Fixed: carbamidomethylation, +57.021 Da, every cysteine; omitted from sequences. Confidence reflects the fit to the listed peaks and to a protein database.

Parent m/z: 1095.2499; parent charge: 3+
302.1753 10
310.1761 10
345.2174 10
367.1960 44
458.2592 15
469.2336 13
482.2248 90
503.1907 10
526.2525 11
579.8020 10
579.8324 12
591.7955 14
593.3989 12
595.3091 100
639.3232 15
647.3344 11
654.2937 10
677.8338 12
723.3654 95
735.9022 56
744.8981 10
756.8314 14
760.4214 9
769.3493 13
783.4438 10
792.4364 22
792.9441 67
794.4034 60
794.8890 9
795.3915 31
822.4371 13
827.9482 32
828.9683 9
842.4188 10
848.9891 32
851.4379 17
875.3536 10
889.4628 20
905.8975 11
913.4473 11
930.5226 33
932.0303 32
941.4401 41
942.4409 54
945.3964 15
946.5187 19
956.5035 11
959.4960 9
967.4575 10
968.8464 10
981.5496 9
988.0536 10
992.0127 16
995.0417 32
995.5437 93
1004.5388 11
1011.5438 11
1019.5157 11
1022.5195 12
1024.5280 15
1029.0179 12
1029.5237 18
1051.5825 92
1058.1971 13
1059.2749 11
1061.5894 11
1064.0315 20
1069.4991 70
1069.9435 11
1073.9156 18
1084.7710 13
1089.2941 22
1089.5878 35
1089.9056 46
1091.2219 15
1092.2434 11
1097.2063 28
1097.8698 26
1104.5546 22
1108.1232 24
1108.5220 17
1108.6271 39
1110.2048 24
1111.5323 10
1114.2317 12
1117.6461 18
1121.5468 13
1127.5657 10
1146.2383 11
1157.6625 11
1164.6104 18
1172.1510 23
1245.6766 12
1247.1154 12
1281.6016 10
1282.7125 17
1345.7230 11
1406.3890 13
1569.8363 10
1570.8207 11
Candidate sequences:
1. VLPIAVHGDAAIAGQGILYEIIQM(+15.99)AQLDGYK: 99%
Explained intensity: 47%
Cleavages seen: 17 of 30
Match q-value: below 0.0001
Order not shown by the fragments: V1-L2, P3-V6, H7-I12, A13-G16, Y30-K31
Fragment annotation: 310.1761: y2, 367.1960: y3, 482.2248: y4, 595.3091: y5, 723.3654: y6, 794.4034: y7, 941.4401: y8, 1069.4991: y9, 591.7955: y10²⁺, 1064.0315: y19²⁺, 1024.5280: y29³⁺, 593.3989: b6, 1157.6625: b12, 735.9022: b16²⁺, 792.4364: b17²⁺, 848.9891: b18²⁺, 930.5226: b19²⁺, 995.0417: b20²⁺, 1051.5825: b21²⁺, 1108.1232: b22²⁺, 1172.1510: b23²⁺, 1245.6766: b24²⁺, 526.2525: y9-H2O²⁺, 639.3232: y11-H2O²⁺, 842.4188: y14-NH3²⁺, 1019.5157: y18-H2O²⁺, 783.4438: b17-H2O²⁺, 1073.9156: prec-CH4SO³⁺, 1089.5878: prec-NH3³⁺, 1108.6271: b22²⁺ 13C

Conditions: Species sampled: Flavobacterium sp. F52. Sample details: material: whole cells; medium: minimal A medium with glucose. Peptides were generated by digestion with trypsin. The instrument used was Orbitrap Fusion.